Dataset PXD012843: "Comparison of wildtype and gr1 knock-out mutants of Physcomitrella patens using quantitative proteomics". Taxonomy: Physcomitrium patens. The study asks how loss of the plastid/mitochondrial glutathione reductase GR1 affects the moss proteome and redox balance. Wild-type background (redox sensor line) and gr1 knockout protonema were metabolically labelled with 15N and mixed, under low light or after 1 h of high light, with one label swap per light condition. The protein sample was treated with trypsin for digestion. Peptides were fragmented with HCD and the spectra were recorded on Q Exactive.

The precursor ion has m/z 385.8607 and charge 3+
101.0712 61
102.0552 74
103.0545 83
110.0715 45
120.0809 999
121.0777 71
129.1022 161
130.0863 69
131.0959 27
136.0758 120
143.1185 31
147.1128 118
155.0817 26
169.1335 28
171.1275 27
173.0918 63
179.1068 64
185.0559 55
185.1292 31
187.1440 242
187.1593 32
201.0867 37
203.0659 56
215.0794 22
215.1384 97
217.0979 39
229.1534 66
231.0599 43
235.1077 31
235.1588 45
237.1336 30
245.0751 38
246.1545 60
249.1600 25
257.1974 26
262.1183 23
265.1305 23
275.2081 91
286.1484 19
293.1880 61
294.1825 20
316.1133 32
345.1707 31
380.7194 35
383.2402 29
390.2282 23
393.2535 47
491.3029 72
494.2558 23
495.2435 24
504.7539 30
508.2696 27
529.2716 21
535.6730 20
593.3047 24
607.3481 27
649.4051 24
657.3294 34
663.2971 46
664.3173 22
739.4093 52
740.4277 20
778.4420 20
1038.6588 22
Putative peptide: FDDENFIKK
Reliability: 99%
Alternative assignments: none
Elemental formula: C53H78N12O17
Mass error: -0.4 ppm
Intensity explained: 42%
Bond coverage: 5 of 8
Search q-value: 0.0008
Residues whose order the peaks leave open: N5-I7
Labelled peaks:
102.0552  immonium E
120.0809  immonium F
129.1022  y1-H2O
130.0863  y1-NH3
147.1128  y1
235.1077  a2
257.1974  y2-H2O
275.2081  y2
380.7194  y6-H2O++
504.7539  y8++
649.4051  y5
778.4420  y6